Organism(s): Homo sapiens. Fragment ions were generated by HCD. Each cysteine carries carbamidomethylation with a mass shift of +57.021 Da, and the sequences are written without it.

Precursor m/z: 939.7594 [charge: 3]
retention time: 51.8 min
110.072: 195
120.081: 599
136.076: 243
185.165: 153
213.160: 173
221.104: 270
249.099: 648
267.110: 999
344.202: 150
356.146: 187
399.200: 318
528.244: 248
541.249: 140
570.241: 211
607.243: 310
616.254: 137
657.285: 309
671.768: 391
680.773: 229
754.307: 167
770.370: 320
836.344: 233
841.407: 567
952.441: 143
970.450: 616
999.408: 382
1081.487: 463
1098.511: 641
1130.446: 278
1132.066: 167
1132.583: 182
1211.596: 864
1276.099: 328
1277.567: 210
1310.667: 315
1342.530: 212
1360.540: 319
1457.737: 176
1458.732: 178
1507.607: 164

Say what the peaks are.
y3 +HDK (399.200); y4 +E (528.244); y5 +E (657.285); y6 +L (770.370); y7 +A (841.407); y8 +E (970.450); y9 +Q (1098.511); y10 +I (1211.596); y11 +V (1310.667); y12 +F (1457.737); b2 +EH (267.110); b7 (836.344); b8 +Y (999.408); b9 +M (1130.446); b10++ +T (616.254); b11 +E (1360.540); b11++ (680.773); b12 +F (1507.607); b12++ (754.307); y8-H2O (952.441); y9-NH3 (1081.487); y9-NH3++ (541.249); b2-H2O (249.099); b10-H2O++ (607.243); b11-H2O (1342.530); b11-H2O++ (671.768); int. VI-CO (185.165); int. VI (213.160); int. PEE (356.146); int. PEEVD (570.241); H immonium (110.072); F immonium (120.081); Y immonium (136.076); y12 isotope (1458.732)

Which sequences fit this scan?
EHPEEVDYMTEFVIQEALEEHDK [99%]